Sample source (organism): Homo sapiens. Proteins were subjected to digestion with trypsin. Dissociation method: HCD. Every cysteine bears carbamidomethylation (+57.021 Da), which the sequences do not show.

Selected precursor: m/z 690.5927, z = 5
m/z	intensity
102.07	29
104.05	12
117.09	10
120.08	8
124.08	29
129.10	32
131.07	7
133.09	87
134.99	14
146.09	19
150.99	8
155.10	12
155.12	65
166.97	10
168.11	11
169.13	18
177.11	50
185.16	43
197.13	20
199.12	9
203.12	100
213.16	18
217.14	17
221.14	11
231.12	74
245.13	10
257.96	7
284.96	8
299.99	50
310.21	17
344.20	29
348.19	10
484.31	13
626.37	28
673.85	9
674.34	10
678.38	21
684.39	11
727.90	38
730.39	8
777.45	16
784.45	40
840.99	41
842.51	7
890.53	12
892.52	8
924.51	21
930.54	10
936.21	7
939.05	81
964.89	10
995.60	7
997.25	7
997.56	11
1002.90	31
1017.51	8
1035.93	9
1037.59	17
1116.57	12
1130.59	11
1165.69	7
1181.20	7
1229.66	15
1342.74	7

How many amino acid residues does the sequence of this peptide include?
A total of 31 residues.

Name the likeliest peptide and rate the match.
1. VMLVNSMNTVKELLPVLISAMKIFVTTKNSK	confident

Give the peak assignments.
104.05 = Imm-M; 120.08 = Imm-F; 129.10 = y1-H2O; 169.13 = int PV-CO; 185.16 = int LV-CO; 197.13 = int PV; 203.12 = a2; 213.16 = int LV; 217.14 = int ML-CO; 231.12 = b2; 245.13 = int ML; 310.21 = int LPV; 344.20 = b3; 348.19 = y3; 484.31 = int KELL; 626.37 = y17 3+; 673.85 = b12 2+; 674.34 = b12 2+ isotope; 678.38 = y6; 684.39 = y12 2+; 727.90 = y13 2+; 730.39 = b13 2+; 777.45 = y7; 784.45 = y14 2+; 840.99 = y15 2+; 890.53 = y16 2+; 924.51 = y8; 930.54 = y17-NH3 2+; 939.05 = y17 2+; 964.89 = y26 3+; 995.60 = y18 2+; 1002.90 = y27 3+; 1035.93 = y28 3+; 1037.59 = y9; 1165.69 = y10

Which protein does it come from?
Vinculin (VCL, P18206), residues 189 to 219.

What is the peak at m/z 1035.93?
m/z 1035.93 represents y28 3+, namely the last 28 residues (VNSMNTVKELLPVLISAMKIFVTTKNSK), charge 3+.